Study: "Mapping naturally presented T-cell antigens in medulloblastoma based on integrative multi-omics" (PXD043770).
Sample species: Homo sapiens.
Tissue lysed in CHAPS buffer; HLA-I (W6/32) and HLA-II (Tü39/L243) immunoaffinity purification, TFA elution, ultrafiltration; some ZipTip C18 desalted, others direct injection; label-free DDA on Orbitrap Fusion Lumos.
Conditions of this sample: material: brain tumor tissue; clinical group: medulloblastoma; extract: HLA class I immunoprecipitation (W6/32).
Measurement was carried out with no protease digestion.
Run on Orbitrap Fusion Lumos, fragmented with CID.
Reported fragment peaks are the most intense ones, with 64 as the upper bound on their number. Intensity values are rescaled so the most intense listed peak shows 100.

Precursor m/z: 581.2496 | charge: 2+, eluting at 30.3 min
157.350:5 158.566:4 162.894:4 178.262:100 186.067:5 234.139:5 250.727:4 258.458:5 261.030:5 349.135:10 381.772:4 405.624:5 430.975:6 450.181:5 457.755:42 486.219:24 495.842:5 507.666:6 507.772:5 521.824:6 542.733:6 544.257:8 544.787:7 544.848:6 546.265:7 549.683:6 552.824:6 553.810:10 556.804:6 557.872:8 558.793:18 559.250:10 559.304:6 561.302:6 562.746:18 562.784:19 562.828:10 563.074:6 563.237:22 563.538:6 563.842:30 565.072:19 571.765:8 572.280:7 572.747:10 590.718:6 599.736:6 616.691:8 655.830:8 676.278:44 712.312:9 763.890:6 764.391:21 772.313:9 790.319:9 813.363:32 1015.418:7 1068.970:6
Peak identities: 349.135 [y3], 450.181 [y4], 676.278 [y6], 790.319 [y7], 486.219 [b4], 712.312 [b6], 813.363 [b7], 1015.418 [b9], 772.313 [y7-18]
Ranking: {"EIENPETSDQ": "99%"}
Mods: none; Formula: C46H72N12O23; Calculated monoisotopic mass: 1160.4833 Da; Error: +1.1 ppm; Explained intensity: 22%; Protein match: Glycophorin-A (GYPA, P02724); Protein positions: 141-150; Taxon: Homo sapiens; Observed mass: 1160.485 Da